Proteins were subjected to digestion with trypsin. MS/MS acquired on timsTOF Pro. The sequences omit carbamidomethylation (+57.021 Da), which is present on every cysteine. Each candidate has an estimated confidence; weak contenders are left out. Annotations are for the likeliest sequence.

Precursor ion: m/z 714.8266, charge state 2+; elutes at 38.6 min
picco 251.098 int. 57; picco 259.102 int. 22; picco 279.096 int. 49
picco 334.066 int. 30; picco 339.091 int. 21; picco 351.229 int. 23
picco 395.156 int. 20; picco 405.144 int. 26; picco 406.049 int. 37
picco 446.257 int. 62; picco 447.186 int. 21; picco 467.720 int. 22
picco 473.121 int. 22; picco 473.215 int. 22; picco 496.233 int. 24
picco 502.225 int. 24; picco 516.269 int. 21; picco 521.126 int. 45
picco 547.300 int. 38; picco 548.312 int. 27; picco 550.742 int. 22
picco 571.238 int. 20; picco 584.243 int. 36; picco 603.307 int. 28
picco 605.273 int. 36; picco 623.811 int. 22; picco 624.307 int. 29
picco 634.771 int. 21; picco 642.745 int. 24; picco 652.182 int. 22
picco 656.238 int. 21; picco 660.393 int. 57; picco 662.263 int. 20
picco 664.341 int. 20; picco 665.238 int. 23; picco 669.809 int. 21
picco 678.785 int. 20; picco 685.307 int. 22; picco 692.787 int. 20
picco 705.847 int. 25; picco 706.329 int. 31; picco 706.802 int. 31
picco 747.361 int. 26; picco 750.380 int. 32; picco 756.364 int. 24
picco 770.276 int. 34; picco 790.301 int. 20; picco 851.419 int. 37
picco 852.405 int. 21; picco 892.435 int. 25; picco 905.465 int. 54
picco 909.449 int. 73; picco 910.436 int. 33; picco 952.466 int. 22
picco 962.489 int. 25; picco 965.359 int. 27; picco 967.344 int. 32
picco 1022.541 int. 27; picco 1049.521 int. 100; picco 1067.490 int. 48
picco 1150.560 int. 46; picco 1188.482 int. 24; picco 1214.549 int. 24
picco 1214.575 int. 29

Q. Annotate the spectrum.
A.
y4: 446.257
y5 +T: 547.300
y6 +L: 660.393
y8 +NM: 905.465
y9 +G: 962.489
y10 +S: 1049.521
y11 +T: 1150.560
b2 +DY: 279.096
y10-H2O 2+: 516.269
a2: 251.098
p-NH3 2+: 706.329
internal-SGN: 259.102

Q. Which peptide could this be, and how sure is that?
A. DYTSGNMLTGELK (secure, 99%)
Another precursor seems to contribute: LTFDTTFSPNTGK (2+, m/z 714.85): y6 603.307, y8 851.419, y9 952.466, y10 1067.490